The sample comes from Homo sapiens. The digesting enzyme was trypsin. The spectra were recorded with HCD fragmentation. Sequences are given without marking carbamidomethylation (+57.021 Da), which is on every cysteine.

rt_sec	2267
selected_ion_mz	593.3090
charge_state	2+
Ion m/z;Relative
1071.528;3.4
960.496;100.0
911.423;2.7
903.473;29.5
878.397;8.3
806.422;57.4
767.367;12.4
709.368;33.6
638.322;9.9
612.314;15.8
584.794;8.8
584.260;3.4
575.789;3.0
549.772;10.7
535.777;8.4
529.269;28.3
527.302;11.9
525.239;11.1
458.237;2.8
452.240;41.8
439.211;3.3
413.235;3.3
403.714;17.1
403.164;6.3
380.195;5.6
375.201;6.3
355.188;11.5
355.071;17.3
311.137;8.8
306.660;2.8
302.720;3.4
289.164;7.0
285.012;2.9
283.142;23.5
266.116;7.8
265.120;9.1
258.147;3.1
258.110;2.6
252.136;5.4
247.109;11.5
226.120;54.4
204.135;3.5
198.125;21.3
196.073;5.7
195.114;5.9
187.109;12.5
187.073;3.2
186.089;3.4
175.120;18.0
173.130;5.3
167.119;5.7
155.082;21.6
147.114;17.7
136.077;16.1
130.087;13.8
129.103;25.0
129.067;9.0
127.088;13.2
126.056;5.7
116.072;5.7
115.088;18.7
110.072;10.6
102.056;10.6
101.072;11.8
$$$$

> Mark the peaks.
175.12 [y1] | 289.16 [y3] | 612.31 [y6] | 306.66 [y6(2+)] | 709.37 [y7] | 355.19 [y7(2+)] | 806.42 [y8] | 403.71 [y8(2+)] | 903.47 [y9] | 452.24 [y9(2+)] | 960.50 [y10] | 226.12 [b2] | 283.14 [b3] | 380.20 [b4] | 1071.53 [y11-17] | 266.12 [b3-17] | 198.13 [a2] | 584.79 [parent-17(2+)] | 127.09 [internal GP-28] | 155.08 [internal GP] | 167.12 [internal PP-28] | 186.09 [internal QG] | 187.07 [internal Q[Deamidated]G] | 195.11 [internal PP] | 252.14 [internal GPP] | 101.07 [imm. Q]

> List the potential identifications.
* PQGPPPPPQ[Deamidated]GGR [99%]